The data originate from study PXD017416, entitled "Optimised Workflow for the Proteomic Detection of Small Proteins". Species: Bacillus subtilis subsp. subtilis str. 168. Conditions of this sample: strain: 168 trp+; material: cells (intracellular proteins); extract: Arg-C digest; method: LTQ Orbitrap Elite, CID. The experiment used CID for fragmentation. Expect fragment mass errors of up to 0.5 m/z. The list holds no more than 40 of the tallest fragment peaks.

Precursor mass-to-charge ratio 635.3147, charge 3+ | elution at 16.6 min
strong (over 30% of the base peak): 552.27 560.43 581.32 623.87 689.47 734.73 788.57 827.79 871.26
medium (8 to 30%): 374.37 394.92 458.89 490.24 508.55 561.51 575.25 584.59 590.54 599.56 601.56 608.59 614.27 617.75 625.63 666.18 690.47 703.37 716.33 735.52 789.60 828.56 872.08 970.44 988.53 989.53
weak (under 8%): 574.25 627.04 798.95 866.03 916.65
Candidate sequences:
1) YSGEHEWVKVEGEKAR (99%)
Chemical formula: C84H126N24O27 | Precursor error: -0.1 ppm | Matched intensity: 78% | Cleavages seen: 12 of 15 | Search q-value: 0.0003 | Measured neutral mass: 1902.922 Da | Stretches of unproven order: G12-E13, K14-R16
Peak labels: y3 = 374.37 | y7(2+) = 394.92 | y8(2+) = 458.89 | y12(3+) = 490.24 | y9(2+) = 508.55 | y14(3+) = 552.27 | y5 = 560.43 | y5+i = 561.51 | b5 = 574.25 | y15(3+) = 581.32 | b10-H2O(2+) = 599.56 | y10(2+) = 601.56 | b10(2+) = 608.59 | y11(2+) = 666.18 | y6 = 689.47 | y6+i = 690.47 | b6 = 703.37 | y12(2+) = 734.73 | y7 = 788.57 | y7+i = 789.60 | y13(2+) = 798.95 | y14(2+) = 827.79 | y15(2+) = 871.26 | y8 = 916.65 | b8 = 988.53 | b8+i = 989.53